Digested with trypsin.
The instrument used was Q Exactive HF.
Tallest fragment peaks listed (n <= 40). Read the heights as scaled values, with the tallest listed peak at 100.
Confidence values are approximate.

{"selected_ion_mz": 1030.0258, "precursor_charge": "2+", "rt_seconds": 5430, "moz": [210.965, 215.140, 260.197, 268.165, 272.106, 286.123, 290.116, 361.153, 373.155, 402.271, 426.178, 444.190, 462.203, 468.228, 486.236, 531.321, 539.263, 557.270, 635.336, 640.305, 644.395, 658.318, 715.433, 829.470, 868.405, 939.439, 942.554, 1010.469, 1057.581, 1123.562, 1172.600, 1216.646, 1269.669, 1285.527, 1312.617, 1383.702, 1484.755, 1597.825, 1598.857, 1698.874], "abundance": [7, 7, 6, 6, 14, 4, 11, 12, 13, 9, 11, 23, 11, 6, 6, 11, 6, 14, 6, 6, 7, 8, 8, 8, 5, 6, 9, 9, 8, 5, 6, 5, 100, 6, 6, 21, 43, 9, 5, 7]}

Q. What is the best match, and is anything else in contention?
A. ASMATITNPDDLNALEAALK (confidence 99%)

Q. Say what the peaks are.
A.
- y2, 260.197
- y4, 402.271
- y5, 531.321
- y6, 644.395
- y7, 715.433
- y8, 829.470
- y9, 942.554
- y10, 1057.581
- y11, 1172.600
- y12, 1269.669
- y12++, 635.336
- y13, 1383.702
- y14, 1484.755
- y15, 1597.825
- y16, 1698.874
- b3, 290.116
- b4, 361.153
- b5, 462.203
- b3-H2O, 272.106
- b5-H2O, 444.190
- b6-H2O, 557.270
- b7-H2O, 658.318
- TI internal, 215.140

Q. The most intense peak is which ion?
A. At m/z 1269.669 the ion is y12, which denotes the last 12 residues (PDDLNALEAALK), charge 1+.

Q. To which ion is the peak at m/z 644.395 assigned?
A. At m/z 644.395 the ion is y6, which denotes the last 6 residues (LEAALK), charge 1+.